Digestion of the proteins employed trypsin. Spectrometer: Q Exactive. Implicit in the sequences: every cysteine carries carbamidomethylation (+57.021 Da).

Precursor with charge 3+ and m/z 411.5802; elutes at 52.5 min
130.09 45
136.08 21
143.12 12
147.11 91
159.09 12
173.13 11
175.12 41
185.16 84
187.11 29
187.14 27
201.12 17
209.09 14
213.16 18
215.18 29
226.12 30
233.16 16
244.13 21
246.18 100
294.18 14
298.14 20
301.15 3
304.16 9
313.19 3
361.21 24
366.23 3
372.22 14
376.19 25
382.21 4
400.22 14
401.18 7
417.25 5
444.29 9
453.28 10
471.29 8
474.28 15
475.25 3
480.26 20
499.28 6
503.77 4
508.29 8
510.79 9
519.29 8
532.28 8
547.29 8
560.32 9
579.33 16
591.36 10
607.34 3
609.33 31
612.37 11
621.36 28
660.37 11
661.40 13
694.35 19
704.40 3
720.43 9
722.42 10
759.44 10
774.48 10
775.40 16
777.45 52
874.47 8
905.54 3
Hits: {"LVDKGVFIDVK": "99%"}
Molecular formula: C58H97N13O16
Calculated mass: 1231.7176 Da
Explained intensity: 51%
Bond coverage: 10 of 10
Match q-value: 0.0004
Measured neutral mass: 1231.719 Da
Order taken from the database: none
What each peak is:
130.09 45 y1-NH3
136.08 21 ?
143.12 12 ?
147.11 91 y1
159.09 12 ?
173.13 11 ?
175.12 41 ?
185.16 84 a2
187.11 29 ?
187.14 27 ?
201.12 17 ?
209.09 14 ?
213.16 18 b2
215.18 29 ?
226.12 30 ?
233.16 16 ?
244.13 21 int. DK
246.18 100 y2
294.18 14 ?
298.14 20 ?
301.15 3 int. DKG
304.16 9 int. GVF
313.19 3 ?
361.21 24 y3
366.23 3 ?
372.22 14 ?
376.19 25 int. FID
382.21 4 ?
400.22 14 int. VDKG
401.18 7 ?
417.25 5 int. GVFI
444.29 9 ?
453.28 10 y8++
471.29 8 ?
474.28 15 ?
475.25 3 int. VFID
480.26 20 ?
499.28 6 ?
503.77 4 ?
508.29 8 ?
510.79 9 y9++
519.29 8 ?
532.28 8 ?
547.29 8 ?
560.32 9 y10++
579.33 16 ?
591.36 10 ?
607.34 3 ?
609.33 31 ?
612.37 11 b6
621.36 28 y5
660.37 11 ?
661.40 13 ?
694.35 19 ?
704.40 3 ?
720.43 9 y6
722.42 10 ?
759.44 10 b7
774.48 10 ?
775.40 16 ?
777.45 52 y7
874.47 8 ?
905.54 3 y8